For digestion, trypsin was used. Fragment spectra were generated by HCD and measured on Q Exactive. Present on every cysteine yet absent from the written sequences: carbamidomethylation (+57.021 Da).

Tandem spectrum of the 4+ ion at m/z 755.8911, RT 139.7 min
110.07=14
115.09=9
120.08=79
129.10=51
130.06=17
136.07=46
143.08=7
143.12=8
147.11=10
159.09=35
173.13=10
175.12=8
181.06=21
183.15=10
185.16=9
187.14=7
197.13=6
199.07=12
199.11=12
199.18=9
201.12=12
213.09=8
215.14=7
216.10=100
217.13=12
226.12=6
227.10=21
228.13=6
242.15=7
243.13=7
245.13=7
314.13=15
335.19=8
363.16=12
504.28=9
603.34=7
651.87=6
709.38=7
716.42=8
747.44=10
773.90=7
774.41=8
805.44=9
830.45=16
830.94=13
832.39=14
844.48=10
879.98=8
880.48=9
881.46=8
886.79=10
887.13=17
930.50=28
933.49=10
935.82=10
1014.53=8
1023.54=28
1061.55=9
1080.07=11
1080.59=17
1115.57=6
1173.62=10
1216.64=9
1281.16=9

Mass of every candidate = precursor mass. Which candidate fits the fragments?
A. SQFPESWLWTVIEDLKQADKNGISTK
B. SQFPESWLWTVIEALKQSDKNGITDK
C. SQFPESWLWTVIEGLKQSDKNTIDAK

A. Matches (b and y ions) = 19 for A, 14 for B and 14 for C.

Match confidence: 0.99
Peak identities: b2 = 216.10, imm. F = 120.08, y1-H2O = 129.10, imm. W = 159.09, y18^2 = 1023.54, y17^2 = 930.50, internal-PE = 227.10, y23^3 13C = 887.13, y15^2 = 830.45, internal-PES = 314.13, internal-PE-CO = 199.11, b3 = 363.16, internal-FP-CO = 217.13, b2-NH3 = 199.07, internal-TV = 201.12, y19^2 = 1080.07, internal-TV-CO = 173.13, y24^3 = 935.82, y7 = 747.44, y23^3 = 886.79, y9 = 933.49, y1 = 147.11, y16^2 13C = 880.48, y21^2 = 1216.64, y10 = 1061.55, y22^2 = 1281.16, y3 = 335.19, y16^2 = 879.98, y14^2 13C = 774.41, y18-H2O^2 = 1014.53, y13^2 = 709.38, internal-IE-CO = 215.14, internal-FP = 245.13, y14^2 = 773.90, internal-IE = 243.13, y12^2 = 651.87